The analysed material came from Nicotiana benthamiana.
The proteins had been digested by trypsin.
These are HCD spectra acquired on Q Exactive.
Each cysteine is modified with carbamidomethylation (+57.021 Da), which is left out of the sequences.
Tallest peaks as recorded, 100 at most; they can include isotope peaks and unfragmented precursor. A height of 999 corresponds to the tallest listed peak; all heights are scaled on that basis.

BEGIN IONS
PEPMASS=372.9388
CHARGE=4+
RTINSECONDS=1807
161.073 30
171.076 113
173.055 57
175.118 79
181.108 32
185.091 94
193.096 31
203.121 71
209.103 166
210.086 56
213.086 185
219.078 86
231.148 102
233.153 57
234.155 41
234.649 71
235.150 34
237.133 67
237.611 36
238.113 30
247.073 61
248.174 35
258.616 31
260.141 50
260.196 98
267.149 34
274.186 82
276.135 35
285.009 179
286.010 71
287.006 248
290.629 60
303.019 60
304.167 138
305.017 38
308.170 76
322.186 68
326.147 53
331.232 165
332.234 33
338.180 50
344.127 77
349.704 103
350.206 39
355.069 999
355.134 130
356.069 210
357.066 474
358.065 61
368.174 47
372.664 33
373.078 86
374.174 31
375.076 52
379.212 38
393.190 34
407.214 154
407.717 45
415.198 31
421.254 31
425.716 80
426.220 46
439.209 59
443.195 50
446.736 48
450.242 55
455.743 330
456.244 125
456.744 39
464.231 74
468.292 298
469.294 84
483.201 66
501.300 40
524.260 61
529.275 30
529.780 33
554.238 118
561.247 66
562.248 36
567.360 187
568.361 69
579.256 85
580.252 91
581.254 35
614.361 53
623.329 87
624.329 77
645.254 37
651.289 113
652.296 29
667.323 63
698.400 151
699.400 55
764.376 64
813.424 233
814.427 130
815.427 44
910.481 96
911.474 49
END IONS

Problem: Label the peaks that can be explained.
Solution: 260.196: y2; 331.232: y3; 468.292: y4; 234.649: y4^2; 567.360: y5; 698.400: y6; 349.704: y6^2; 813.424: y7; 407.214: y7^2; 910.481: y8; 455.743: y8^2; 304.167: y8^3; 529.275: y9^2; 173.055: b2; 579.256: b5; 446.736: y8-H2O^2; 561.247: b5-H2O; 308.170: internal VHA; 322.186: internal HAL; 344.127: internal PDM; 368.174: internal MVH; 421.254: internal VHAL; 439.209: internal MVHA; 443.195: internal PDMV; 464.231: internal GMKF; 483.201: internal DMVH; 580.252: internal PDMVH; 651.289: internal PDMVHA; 235.150: y4^2 M+1; 332.234: y3 M+1; 350.206: y6^2 M+1; 407.717: y7^2 M+1; 456.244: y8^2 M+1; 456.744: y8^2 M+2; 469.294: y4 M+1; 529.780: y9^2 M+1; 562.248: b5-H2O M+1; 568.361: y5 M+1; 581.254: internal PDMVH M+1; 652.296: internal PDMVHA M+1; 699.400: y6 M+1; 814.427: y7 M+1; 815.427: y7 M+2

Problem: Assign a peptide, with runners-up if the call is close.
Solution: DGMKFPDMVHALK (very strong, 99%)